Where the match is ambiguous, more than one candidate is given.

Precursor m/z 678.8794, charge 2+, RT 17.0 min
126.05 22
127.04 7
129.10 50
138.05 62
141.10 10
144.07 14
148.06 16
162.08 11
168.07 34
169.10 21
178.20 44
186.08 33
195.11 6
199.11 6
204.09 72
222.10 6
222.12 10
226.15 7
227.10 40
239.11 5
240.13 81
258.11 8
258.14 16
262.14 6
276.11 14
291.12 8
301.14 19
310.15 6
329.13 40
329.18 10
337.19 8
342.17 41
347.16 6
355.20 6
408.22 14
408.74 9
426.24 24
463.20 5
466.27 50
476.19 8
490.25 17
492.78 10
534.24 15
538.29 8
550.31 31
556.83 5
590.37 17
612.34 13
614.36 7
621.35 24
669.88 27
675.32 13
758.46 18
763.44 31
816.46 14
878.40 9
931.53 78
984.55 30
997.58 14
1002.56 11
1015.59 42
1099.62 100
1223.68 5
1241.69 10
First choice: EKPAPAPKPVPEP (0.99)
Mods: none | Chemical formula: C63H101N15O18 | Error: -0.5 ppm | Share of listed intensity explained: 57% | Bond coverage: 9 of 12 | Organism: Physcomitrium patens | Residues whose order the peaks leave open: P5-A6, P7-K8, P9-V10
Assignments: 342.17 (y3), 538.29 (y5), 763.44 (y7), 931.53 (y9), 466.27 (y9^2), 1002.56 (y10), 1099.62 (y11), 550.31 (y11^2), 614.36 (y12^2), 258.14 (b2), 355.20 (b3), 426.24 (b4), 1015.59 (b10), 556.83 (b11^2), 1241.69 (b12), 621.35 (b12^2), 227.10 (y2-18), 816.46 (y8-18), 408.74 (y8-18^2), 984.55 (y10-18), 492.78 (y10-18^2), 240.13 (b2-18), 337.19 (b3-18), 408.22 (b4-18), 997.58 (b10-18), 1223.68 (b12-18), 612.34 (b12-18^2), 669.88 (precursor-18^2), 141.10 (internal PA-28), 169.10 (internal PA), 226.15 (internal KP), 590.37 (internal PAPKPV)

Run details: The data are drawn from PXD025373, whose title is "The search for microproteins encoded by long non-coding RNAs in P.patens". Sample organism: Physcomitrium patens. Peptidomic mass spectrometry of the moss Physcomitrella patens was used to validate translation of small open reading frames predicted in long non-coding RNAs. Endogenous peptide extraction as described previously; LC-MS/MS on a Q Exactive HF. Sample details: material: gametophore; extract: endogenous peptides. These are peptides measured without any protease digest. The peptide ions were fragmented by HCD; the mass spectrometer was Q Exactive HF.